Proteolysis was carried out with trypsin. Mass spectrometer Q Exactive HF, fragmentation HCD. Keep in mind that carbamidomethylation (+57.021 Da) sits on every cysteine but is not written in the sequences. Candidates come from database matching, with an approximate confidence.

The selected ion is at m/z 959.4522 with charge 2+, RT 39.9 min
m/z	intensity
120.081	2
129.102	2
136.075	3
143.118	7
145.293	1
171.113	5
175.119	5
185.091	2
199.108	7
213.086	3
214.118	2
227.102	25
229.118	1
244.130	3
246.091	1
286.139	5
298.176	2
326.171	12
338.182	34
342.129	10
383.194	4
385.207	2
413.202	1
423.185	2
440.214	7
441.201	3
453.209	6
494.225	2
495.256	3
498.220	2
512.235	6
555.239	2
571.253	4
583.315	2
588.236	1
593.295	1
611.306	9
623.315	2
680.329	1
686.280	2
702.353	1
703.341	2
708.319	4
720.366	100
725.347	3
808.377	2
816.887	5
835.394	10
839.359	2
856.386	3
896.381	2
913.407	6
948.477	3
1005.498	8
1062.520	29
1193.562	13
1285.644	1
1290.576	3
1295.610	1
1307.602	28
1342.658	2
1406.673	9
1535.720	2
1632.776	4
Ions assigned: 136.075 is immonium Y; 143.118 is a2; 171.113 is b2; 175.119 is y1; 185.091 is int. DP-CO; 199.108 is int. PE-CO; 213.086 is int. DP; 214.118 is int. VN; 227.102 is int. PE; 229.118 is int. LD; 246.091 is int. NM; 286.139 is b3; 326.171 is int. LDP; 338.182 is y2; 342.129 is int. DPE; 383.194 is b4; 440.214 is int. PEVN; 441.201 is int. DPEV; 453.209 is y3; 494.225 is b5-H2O; 512.235 is b5; 571.253 is int. PEVNM; 593.295 is b6-H2O; 611.306 is b6; 623.315 is y5; 702.353 is y6-H2O; 703.341 is y6-NH3; 708.319 is b7-NH3; 720.366 is y6; 725.347 is b7; 808.377 is y15-NH3^2+; 816.887 is y15^2+; 835.394 is y7; 839.359 is b8-NH3; 856.386 is b8; 896.381 is b9-NH3; 913.407 is b9; 948.477 is y8; 1005.498 is y9; 1062.520 is y10; 1193.562 is y11; 1290.576 is y12-NH3; 1307.602 is y12; 1406.673 is y13; 1535.720 is y14; 1632.776 is y15
Assignment: GLDPEVNMGGIDPGIDYR
Estimated probability: 99%
Competing matches: nothing close
Elemental formula: C82H128N22O29S | Monoisotopic mass: 1916.8938 Da | Precursor mass error: -2.1 ppm